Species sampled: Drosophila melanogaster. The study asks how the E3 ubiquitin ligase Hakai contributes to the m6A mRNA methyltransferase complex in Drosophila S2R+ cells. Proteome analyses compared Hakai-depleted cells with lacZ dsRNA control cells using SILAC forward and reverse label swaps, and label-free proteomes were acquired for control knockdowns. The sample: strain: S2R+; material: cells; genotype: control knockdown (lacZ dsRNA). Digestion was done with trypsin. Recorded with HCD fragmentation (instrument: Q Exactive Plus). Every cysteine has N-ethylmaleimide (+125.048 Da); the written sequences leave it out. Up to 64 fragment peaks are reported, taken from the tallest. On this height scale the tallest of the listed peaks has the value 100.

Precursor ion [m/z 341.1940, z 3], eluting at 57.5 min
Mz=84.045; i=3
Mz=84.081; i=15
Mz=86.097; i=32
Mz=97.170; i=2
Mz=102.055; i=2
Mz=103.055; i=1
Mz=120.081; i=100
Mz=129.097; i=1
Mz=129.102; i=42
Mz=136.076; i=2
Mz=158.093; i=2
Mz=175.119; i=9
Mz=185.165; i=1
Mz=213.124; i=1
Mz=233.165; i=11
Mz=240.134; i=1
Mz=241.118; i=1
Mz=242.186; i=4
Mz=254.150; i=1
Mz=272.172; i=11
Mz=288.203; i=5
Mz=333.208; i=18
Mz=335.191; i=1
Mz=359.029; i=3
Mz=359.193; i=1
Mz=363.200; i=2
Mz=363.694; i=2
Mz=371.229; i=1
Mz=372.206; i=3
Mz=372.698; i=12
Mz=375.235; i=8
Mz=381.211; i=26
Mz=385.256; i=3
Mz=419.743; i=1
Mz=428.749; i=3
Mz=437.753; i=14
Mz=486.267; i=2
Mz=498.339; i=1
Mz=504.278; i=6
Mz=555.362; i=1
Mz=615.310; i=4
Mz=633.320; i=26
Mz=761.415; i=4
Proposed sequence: FIKEESLR
Posterior probability: 0.99
Runners-up: -
Elemental formula: C46H76N12O14 | Monoisotopic mass: 1020.5604 Da | Intensity explained: 75% | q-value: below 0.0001 | Protein: Eukaryotic translation initiation factor 3 subunit C (eIF3c, A1ZAX1) | Position in protein: 748-755 | Precursor neutral mass: 1020.560 Da | Order not fixed by the main ion series: none
Fragment annotation: 120.081: immonium F; 86.097: immonium L/I; 381.211: y6^2; 633.320: y5; 84.081: immonium K-NH3; 437.753: y7^2; 372.698: y6-NH3^2; 233.165: a2; 175.119: y1; 375.235: y3; 504.278: y4; 288.203: y2; 761.415: y6; 615.310: y5-H2O; 242.186: internal-IK; 372.206: y6-H2O^2; 428.749: y7-H2O^2; 84.045: immonium E-H2O; 102.055: immonium E; 486.267: y4-H2O; 158.093: y1-NH3; 371.229: internal-IKE; 335.191: precursor-H2O^3